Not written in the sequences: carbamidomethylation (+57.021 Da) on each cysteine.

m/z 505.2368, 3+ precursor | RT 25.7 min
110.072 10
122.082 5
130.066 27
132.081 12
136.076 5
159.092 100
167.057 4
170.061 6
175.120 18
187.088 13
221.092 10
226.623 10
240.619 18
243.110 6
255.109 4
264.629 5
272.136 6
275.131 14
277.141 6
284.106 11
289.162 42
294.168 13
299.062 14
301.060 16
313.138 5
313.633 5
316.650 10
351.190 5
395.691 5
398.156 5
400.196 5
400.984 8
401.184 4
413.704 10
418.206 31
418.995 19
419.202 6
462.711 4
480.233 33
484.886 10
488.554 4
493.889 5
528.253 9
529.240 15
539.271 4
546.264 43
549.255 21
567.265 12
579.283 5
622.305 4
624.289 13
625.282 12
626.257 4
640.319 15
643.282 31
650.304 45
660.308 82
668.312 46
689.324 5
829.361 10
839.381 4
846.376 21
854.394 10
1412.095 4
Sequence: RHGESTWNQENR
Conf.: 0.99
PTMs: none; Elemental formula: C61H92N24O22; Bond coverage: 10 of 11; Source protein: Phosphoglycerate mutase 2 (PGAM2, P15259); Residues: 10-21; Organism: Homo sapiens; Neutral mass: 1512.689 Da; Order taken from the database: R1-H2
Peak identities:
| m/z | ion |
|---|---|
| 175.120 | y1 |
| 289.162 | y2 |
| 418.206 | y3 |
| 546.264 | y4 |
| 660.308 | y5 |
| 294.168 | b2 |
| 351.190 | b3 |
| 480.233 | b4 |
| 240.619 | b4²⁺ |
| 567.265 | b5 |
| 668.312 | b6 |
| 854.394 | b7 |
| 272.136 | y2-NH3 |
| 400.196 | y3-H2O |
| 401.184 | y3-NH3 |
| 528.253 | y4-H2O |
| 529.240 | y4-NH3 |
| 264.629 | y4-H2O²⁺ |
| 643.282 | y5-NH3 |
| 829.361 | y6-NH3 |
| 277.141 | b2-NH3 |
| 549.255 | b5-H2O |
| 275.131 | b5-H2O²⁺ |
| 650.304 | b6-H2O |
| 539.271 | a5 |
| 640.319 | a6 |
| 243.110 | internal-NQ |
| 110.072 | imm H |
| 159.092 | imm W |

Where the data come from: This sample is of Homo sapiens origin. Fragmented using HCD.